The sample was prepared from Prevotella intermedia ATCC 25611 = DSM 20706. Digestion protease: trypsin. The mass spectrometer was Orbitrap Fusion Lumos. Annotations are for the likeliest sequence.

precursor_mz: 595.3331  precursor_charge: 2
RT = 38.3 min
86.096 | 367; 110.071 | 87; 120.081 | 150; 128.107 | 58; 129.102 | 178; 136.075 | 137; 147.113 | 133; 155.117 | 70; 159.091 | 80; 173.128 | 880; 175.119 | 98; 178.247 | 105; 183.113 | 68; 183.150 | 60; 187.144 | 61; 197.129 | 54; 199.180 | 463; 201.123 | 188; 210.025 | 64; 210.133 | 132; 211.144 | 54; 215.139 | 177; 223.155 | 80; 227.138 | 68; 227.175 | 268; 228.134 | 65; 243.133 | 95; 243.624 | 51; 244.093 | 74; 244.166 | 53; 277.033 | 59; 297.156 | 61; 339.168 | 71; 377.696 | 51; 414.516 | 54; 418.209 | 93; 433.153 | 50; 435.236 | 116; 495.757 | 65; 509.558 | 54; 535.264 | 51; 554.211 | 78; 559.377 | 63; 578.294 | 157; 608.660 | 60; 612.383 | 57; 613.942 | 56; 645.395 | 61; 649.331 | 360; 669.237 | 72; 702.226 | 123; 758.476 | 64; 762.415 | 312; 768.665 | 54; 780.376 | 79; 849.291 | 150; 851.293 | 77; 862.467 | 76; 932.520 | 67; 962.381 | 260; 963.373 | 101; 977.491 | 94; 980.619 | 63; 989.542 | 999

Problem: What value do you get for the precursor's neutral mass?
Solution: 1188.652 Da = 2 × (m/z − 1.00728).

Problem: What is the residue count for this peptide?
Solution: Number of residues: 11.

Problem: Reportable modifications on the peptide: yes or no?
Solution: Yes. To be listed: methylation on E8.

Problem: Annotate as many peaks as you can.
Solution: Imm-L/I at 86.10, Imm-Y at 136.08, a2 at 173.13, y1 at 175.12, b2-H2O at 183.11, internal LL-CO at 199.18, b2 at 201.12, internal LL at 227.18, internal GGL at 228.13, b4-H2O at 297.16, y3-NH3 at 418.21, y3 at 435.24, y4 at 578.29, y5 at 649.33, y6 at 762.42, y8 at 932.52, y9 at 989.54

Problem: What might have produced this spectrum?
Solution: TVGGLLAE[Methyl]PYR
Certainty: high